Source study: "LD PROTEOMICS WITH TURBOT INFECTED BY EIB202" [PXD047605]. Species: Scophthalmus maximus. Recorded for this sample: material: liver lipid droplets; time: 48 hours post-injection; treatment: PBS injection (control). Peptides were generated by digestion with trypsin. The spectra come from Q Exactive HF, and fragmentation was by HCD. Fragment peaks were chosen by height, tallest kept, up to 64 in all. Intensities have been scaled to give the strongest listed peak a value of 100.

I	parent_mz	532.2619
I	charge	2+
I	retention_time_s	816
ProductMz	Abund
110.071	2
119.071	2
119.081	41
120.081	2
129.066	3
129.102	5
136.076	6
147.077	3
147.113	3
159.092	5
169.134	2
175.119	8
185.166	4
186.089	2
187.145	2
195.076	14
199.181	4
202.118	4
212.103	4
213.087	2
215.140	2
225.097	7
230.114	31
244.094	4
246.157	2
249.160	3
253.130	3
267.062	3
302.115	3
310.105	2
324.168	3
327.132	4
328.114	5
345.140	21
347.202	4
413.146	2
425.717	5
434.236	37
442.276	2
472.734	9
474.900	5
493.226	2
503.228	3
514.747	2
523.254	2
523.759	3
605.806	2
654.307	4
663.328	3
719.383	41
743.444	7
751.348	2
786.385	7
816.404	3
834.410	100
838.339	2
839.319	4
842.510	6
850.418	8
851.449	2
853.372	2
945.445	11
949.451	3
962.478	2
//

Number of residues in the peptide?
Number of residues: 9.

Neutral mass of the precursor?
Taking the proton mass 1.00728 off the m/z and then multiplying by 2 gives 1062.509 Da.

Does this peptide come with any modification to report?
No.

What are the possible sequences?
TQDWVSTAR (0.99)

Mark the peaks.
159.092 -> immonium W | 175.119 -> y1 | 202.118 -> a2 | 212.103 -> b2-H2O | 213.087 -> b2-NH3 | 230.114 -> b2 | 244.094 -> internal-QD | 246.157 -> y2 | 302.115 -> internal-DW | 327.132 -> b3-H2O | 328.114 -> b3-NH3 | 345.140 -> b3 | 347.202 -> y3 | 434.236 -> y4 | 472.734 -> y8-H2O²⁺ | 523.254 -> precursor-H2O²⁺ | 523.759 -> precursor-H2O²⁺ M+1 | 719.383 -> y6 | 816.404 -> y7-H2O | 834.410 -> y7 | 945.445 -> y8-NH3

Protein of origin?
Endoplasmic reticulum membrane protein complex subunit 7 (F2P81_024333, A0A6A4RP76), residues 53 to 61 (other genes whose proteins hold it: 1).

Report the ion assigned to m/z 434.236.
That peak, m/z 434.236, is y4: the last 4 residues (STAR), charge 1+.